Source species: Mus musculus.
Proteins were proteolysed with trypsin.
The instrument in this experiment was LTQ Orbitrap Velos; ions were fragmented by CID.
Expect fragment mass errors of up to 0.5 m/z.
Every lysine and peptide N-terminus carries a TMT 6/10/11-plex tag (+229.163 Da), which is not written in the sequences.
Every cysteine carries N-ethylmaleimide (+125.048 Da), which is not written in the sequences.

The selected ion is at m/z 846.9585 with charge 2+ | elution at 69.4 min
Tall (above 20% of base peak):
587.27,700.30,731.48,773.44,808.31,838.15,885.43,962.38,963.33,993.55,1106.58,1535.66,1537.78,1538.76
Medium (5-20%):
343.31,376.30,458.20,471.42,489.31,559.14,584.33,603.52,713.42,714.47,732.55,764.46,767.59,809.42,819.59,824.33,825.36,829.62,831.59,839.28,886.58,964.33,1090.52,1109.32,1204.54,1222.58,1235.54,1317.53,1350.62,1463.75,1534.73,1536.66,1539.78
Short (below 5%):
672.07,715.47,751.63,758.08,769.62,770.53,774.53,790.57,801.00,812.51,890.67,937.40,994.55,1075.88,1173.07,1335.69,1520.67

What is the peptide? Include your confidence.
CELFDQNLK, probability 0.99

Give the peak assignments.
962.38,b5
731.48,y4
700.30,b3
838.15,p-H2O++
587.27,b2
963.33,b5 13C
993.55,y6
1106.58,y7
1317.53,b8
376.30,y1
714.47,y4-NH3
732.55,y4 13C
713.42,y4-H2O
1204.54,b7
471.42,y2-H2O
1235.54,y8
489.31,y2
603.52,y3
1090.52,b6
559.14,a2
458.20,b1
715.47,y4-NH3 13C
994.55,y6 13C

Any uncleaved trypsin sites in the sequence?
None were missed.

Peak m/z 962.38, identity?
The signal at m/z 962.38 is annotated b5: the first 5 residues (CELFD), charge 1+.

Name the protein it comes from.
Trafficking protein particle complex subunit 4 (Trappc4, Q9ES56), residues 195 to 203.

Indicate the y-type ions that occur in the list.
y1, y2, y3, y4, y6, y7 and y8.